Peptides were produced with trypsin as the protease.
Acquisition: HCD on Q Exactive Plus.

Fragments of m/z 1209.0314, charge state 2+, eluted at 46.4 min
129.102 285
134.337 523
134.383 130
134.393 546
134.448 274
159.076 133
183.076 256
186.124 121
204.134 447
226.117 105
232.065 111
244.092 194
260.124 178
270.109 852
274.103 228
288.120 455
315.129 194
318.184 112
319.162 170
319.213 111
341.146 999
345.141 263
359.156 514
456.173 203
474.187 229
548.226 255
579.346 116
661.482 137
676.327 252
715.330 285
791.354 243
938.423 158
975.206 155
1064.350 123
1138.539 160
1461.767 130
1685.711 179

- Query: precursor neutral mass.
  A neutral mass of 2416.048 Da follows from (m/z − 1.00728) × 2.

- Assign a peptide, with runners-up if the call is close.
    [+42.0106]-SASADQIQEC[+57.0215]FSIFDKDNDGK, very high, 99%

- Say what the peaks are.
  b4-H2O+: 341.146
b3-H2O+: 270.109
b4+: 359.156
b3+: 288.120
y2+: 204.134
y1-H2O+: 129.102
b7+: 715.330
internal ASAD: 345.141
b2-H2O+: 183.076
y5+: 548.226
y6+: 676.327
y7+: 791.354
b5+: 474.187
internal SAD: 274.103
b5-H2O+: 456.173
internal DQ: 244.092
internal ADQ: 315.129
y14-NH3+: 1685.711
a3+: 260.124
y3+: 319.162
y10+: 1138.539
y8+: 938.423
internal AS: 159.076
y2-H2O+: 186.124

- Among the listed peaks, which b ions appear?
  b3, b4, b5 and b7.

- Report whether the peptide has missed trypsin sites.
  After K16; 1 in total.

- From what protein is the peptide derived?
  Myosin, essential light chain (mlcE, P09402), residues 2 to 22.